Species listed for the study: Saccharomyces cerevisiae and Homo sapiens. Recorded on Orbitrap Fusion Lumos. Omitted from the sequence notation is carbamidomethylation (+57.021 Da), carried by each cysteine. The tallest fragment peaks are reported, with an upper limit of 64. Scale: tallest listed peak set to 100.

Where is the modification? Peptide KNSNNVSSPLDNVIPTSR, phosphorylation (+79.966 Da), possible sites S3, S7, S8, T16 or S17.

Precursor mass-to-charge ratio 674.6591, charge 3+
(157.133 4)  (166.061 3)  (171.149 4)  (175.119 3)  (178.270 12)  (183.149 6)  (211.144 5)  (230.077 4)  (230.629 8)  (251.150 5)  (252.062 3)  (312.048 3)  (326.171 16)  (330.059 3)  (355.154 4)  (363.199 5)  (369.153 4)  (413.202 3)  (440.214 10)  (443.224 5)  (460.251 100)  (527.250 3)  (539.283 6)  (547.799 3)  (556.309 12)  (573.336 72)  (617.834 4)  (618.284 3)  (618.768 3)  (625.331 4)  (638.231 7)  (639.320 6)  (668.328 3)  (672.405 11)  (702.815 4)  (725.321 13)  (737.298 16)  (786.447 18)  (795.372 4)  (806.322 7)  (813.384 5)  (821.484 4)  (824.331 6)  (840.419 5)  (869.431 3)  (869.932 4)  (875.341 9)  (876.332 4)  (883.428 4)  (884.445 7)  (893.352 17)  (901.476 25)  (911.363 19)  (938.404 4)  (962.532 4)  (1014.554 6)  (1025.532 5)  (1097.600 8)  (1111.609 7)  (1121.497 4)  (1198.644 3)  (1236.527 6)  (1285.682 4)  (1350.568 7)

S3 carries the modification: KNS(ph)NNVSSPLDNVIPTSR. Looking at b6++ at 369.153, b5+ at 638.231 and b6+ at 737.298, the match is with S3, not with S7. Agreement with b5+ at 638.231, b6+ at 737.298 and b7+ at 824.331 is found for S3 but not for S8. y4+ at 460.251, y5+ at 573.336 and y8+ at 901.476: consistent with S3, not with T16.

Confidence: 0.99
Marked peaks: 175.119 y1+, 183.149 internal-PL-CO, 211.144 internal-PL, 230.077 internal-DN, 230.629 y4++, 326.171 internal-PLD, 363.199 y3+, 369.153 b6++, 413.202 internal-SPLD, 440.214 internal-PLDN, 443.224 y4-NH3+, 460.251 y4+, 539.283 internal-PLDNV, 547.799 y10-NH3++, 556.309 y10++, 573.336 y5+, 618.768 b11++, 638.231 b5+, 639.320 b6-H3PO4+, 672.405 y6+, 725.321 b13++, 737.298 b6+, 786.447 y7+, 806.322 b7-H2O+, 813.384 b8-H3PO4+, 824.331 b7+, 884.445 y8-NH3+, 893.352 b8-H2O+, 901.476 y8+, 911.363 b8+, 1014.554 y9+, 1111.609 y10+, 1121.497 b10+, 1198.644 y11+, 1236.527 b11+, 1285.682 y12+, 1350.568 b12+